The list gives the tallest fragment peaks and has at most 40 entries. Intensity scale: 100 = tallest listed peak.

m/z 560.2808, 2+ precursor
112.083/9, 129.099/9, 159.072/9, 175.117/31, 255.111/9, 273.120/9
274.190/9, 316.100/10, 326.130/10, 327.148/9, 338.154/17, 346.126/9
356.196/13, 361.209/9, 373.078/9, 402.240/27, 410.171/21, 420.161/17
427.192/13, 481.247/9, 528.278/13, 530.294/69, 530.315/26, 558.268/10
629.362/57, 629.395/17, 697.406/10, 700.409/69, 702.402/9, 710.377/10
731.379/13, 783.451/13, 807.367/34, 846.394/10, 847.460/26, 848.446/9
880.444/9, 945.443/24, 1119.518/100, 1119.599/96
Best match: TGNM(+15.99)AVQQVR
Estimated probability: 0.99
Close rivals: n/a
PTMs: oxidation on M4
Theoretical neutral mass: 1118.5502 Da
Precursor mass error: -2.9 ppm
Backbone bonds with an ion: 8 of 9
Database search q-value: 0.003
Specificity: one end was not made by the enzyme
Order taken from the database: T1-G2
Peak identities:
112.083/9 <unassigned>, 129.099/9 <unassigned>, 159.072/9 <b2>, 175.117/31 <y1>, 255.111/9 <b3-18>, 273.120/9 <b3>
274.190/9 <y2>, 316.100/10 <unassigned>, 326.130/10 <unassigned>, 327.148/9 <unassigned>, 338.154/17 <unassigned>, 346.126/9 <unassigned>
356.196/13 <internal VQQ>, 361.209/9 <unassigned>, 373.078/9 <unassigned>, 402.240/27 <y3>, 410.171/21 <unassigned>, 420.161/17 <b4>
427.192/13 <b5-64>, 481.247/9 <y8(2+)>, 528.278/13 <precursor-64(2+)>, 530.294/69 <y4>, 530.315/26 <unassigned>, 558.268/10 <unassigned>
629.362/57 <y5>, 629.395/17 <unassigned>, 697.406/10 <unassigned>, 700.409/69 <y6>, 702.402/9 <unassigned>, 710.377/10 <unassigned>
731.379/13 <unassigned>, 783.451/13 <y7-64>, 807.367/34 <unassigned>, 846.394/10 <b8>, 847.460/26 <y7>, 848.446/9 <unassigned>
880.444/9 <unassigned>, 945.443/24 <b9>, 1119.518/100 <unassigned>, 1119.599/96 <unassigned>

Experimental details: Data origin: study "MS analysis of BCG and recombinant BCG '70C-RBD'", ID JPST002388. Sample details: organism: Mycobacterium bovis BCG; medium: Sauton medium; extract: SDS-PAGE gel band, in-gel trypsin digest. Peptides were generated by digestion with trypsin. Acquired on TripleTOF 5600.